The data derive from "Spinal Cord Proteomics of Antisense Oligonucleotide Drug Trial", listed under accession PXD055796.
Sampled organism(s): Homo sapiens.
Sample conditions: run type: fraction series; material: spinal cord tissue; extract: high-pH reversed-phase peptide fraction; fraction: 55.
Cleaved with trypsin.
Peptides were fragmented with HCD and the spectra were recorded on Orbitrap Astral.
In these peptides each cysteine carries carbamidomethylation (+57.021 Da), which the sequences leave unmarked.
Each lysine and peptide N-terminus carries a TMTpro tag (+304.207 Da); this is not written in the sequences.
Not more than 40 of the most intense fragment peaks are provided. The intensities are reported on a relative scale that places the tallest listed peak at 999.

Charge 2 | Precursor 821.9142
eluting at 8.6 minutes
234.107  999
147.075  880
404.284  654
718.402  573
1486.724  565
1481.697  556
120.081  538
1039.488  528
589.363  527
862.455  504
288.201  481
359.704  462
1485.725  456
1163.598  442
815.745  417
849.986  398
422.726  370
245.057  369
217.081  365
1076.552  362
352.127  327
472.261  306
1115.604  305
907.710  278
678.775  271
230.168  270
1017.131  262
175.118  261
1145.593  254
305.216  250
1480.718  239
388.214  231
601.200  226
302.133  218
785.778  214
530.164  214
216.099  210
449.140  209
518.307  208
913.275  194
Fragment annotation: 147.075 y1 +Q | 234.107 y2 +S | 404.284 b1 +V | 589.363 b3 +NA | 718.402 b4 +E | 862.455 b6 +GS | 1076.552 b8 +VD | 1163.598 b9 +S | 216.099 y2-18 | 217.081 y2-17 | 1145.593 b9-18 | 302.133 int SVD | 120.081 imm(F) | 305.216 intact tag
Hits:
* VNAEGSVDSVFSQ: 99%
Mods: only the fixed ones | Intensity explained: 44% | Cleavages seen: 8 of 12 | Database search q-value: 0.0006 | Protein match: Adenylate kinase isoenzyme 1 (AK1, P00568) | Protein positions: 173-185 | Species: Homo sapiens | Precursor neutral mass: 1641.814 Da | Specificity: one end was not made by the enzyme | Order taken from the database: N2-A3, G5-S6, V7-D8, V10-F11